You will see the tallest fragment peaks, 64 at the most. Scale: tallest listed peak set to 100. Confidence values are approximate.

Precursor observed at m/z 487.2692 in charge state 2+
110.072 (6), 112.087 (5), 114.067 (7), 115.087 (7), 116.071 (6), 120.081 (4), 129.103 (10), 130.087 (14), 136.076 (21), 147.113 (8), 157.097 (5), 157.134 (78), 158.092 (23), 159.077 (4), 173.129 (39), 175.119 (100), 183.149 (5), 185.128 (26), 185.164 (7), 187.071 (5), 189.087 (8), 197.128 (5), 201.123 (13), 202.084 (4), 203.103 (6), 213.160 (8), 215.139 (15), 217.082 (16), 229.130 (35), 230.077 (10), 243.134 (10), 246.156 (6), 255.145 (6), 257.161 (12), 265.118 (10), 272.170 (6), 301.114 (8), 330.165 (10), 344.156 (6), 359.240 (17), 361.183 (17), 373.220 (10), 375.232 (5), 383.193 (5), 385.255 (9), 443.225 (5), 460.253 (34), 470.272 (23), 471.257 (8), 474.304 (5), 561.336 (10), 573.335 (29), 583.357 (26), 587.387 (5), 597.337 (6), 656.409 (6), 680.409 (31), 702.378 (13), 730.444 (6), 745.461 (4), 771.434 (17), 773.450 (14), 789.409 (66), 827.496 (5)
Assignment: ALSEIVGER
Reliability: 90%
Other candidates: ALSEVLGER - 10%
Another sequence also explains some of the peaks.
PTMs: none
Matched intensity: 59%
Source protein: NADH-ubiquinone oxidoreductase 75 kDa subunit, mitochondrial (LOC118271651, A0A9R0D7M0)
Species: Spodoptera frugiperda
Order taken from the database: A1-L2, G7-E8
Assigned peaks (best match):
110.072 6 ?
112.087 5 immonium R-NH3
114.067 7 ?
115.087 7 ?
116.071 6 ?
120.081 4 ?
129.103 10 internal VG-CO
130.087 14 ?
136.076 21 ?
147.113 8 ?
157.097 5 internal VG
157.134 78 a2
158.092 23 y1-NH3
159.077 4 internal GE-CO
173.129 39 internal LS-CO
175.119 100 y1
183.149 5 ?
185.128 26 b2
185.164 7 internal IV-CO
187.071 5 internal GE
189.087 8 internal SE-CO
197.128 5 ?
201.123 13 internal LS
202.084 4 ?
203.103 6 ?
213.160 8 internal IV
215.139 15 internal EI-CO
217.082 16 internal SE
229.130 35 ?
230.077 10 ?
243.134 10 internal EI
246.156 6 ?
255.145 6 ?
257.161 12 ?
265.118 10 ?
272.170 6 ?
301.114 8 ?
330.165 10 internal LSE
344.156 6 y3-NH3
359.240 17 ?
361.183 17 y3
373.220 10 ?
375.232 5 ?
383.193 5 b4-H2O
385.255 9 ?
443.225 5 y4-NH3
460.253 34 y4
470.272 23 ?
471.257 8 ?
474.304 5 ?
561.336 10 ?
573.335 29 y5
583.357 26 ?
587.387 5 ?
597.337 6 ?
656.409 6 ?
680.409 31 ?
702.378 13 y6
730.444 6 ?
745.461 4 ?
771.434 17 ?
773.450 14 ?
789.409 66 y7
827.496 5 ?

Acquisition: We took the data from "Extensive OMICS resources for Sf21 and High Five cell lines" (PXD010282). Species in the dataset: Spodoptera frugiperda and Trichoplusia ni. Recorded for this sample: strain: Sf21; material: cells; extract: tryptic peptides, high pH reversed-phase prefractionated; method: MaxQuant Andromeda peak list, HCD FTMS. Enzyme used for proteolysis: trypsin. Fragment m/z values are singly charged equivalents where a charge could be assigned, and as recorded otherwise.